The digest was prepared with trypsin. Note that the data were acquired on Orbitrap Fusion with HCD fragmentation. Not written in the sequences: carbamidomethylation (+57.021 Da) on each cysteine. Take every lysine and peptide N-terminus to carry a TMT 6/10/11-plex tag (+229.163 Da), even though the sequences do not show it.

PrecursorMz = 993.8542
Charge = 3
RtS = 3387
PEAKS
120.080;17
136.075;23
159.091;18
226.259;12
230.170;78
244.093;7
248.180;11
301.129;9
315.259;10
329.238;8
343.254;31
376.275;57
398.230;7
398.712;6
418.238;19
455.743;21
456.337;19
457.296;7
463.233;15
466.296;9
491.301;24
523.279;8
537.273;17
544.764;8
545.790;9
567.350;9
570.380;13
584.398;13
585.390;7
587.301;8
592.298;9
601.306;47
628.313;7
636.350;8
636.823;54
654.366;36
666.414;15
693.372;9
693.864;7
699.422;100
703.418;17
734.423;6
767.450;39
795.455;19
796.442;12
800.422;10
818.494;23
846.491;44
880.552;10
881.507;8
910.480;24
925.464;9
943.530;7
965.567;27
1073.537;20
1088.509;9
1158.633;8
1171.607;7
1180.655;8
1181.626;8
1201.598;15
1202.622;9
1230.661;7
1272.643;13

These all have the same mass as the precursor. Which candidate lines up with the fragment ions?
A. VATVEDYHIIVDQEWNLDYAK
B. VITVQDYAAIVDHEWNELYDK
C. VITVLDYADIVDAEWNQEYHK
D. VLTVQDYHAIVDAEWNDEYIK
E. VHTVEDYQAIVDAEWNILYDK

E, namely VHTVEDYQAIVDAEWNILYDK. The counts of b and y ions that match are 2 for A, 5 for B, 2 for C, 2 for D and 21 for E.

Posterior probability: 0.99
Peaks accounted for: y1 376.275, y2 491.301, y3 654.366, y4 767.450, y7 1180.655, b1 329.238, b2 466.296, b3 567.350, b4 666.414, b5 795.455, b5^2+ 398.230, b6 910.480, b6^2+ 455.743, b7 1073.537, b7^2+ 537.273, b8 1201.598, b8^2+ 601.306, b9 1272.643, b9^2+ 636.823, b10^2+ 693.372, b12^2+ 800.422, y3-18 636.350, b8-18^2+ 592.298, b9-17^2+ 628.313, int. WN 301.129, Imm-Y 136.075, Imm-W 159.091, cleaved tag 230.170